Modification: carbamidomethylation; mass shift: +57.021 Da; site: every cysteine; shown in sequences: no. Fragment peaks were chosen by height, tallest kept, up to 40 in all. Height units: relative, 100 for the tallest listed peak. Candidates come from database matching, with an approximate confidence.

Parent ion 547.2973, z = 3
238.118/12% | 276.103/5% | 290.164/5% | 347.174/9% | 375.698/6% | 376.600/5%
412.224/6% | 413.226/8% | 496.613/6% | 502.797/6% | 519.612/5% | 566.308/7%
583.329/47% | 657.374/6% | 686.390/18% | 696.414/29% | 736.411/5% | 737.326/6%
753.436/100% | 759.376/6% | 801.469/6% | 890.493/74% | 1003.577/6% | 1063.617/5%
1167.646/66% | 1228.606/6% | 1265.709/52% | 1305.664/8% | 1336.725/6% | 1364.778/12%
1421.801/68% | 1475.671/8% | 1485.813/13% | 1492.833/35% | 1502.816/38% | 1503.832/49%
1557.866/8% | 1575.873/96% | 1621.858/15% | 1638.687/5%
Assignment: M[Oxidation]AGVVYLHGIGITHR
Estimated probability: 99%
Chemical formula: C73H118N22O19S
Calculated monoisotopic mass: 1638.8664 Da
Precursor mass error: +2.2 ppm
Explained intensity: 53%
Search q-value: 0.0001
Source protein: Serine/threonine-protein kinase Chk1 (Chek1, O35280)
Species: Mus musculus
Specificity: one end was not made by the enzyme
Residues whose order the peaks leave open: V5-Y6, G11-I12, T13-R15
Fragment ions: b3 at 276.10 | y3 at 413.23 | y5-NH3 at 566.31 | y5 at 583.33 | b7-CH4SO at 686.39 | y6 at 696.41 | y7-NH3 at 736.41 | y7 at 753.44 | y8 at 890.49 | y9 at 1003.58 | y11 at 1265.71 | y12 at 1364.78 | y13 at 1421.80 | y14 at 1492.83

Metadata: The biological source of the sample is Mus musculus. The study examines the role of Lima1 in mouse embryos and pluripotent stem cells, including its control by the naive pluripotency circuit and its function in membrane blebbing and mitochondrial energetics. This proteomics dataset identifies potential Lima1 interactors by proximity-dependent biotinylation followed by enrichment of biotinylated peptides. The sample: treatment: proximity-dependent biotinylation of Lima1 interactors; extract: anti-biotin antibody enrichment of biotinylated peptides. The sample was digested using trypsin. Instrument used: timsTOF Pro. Fragments with a clear isotope pattern were recalculated as singly charged ions.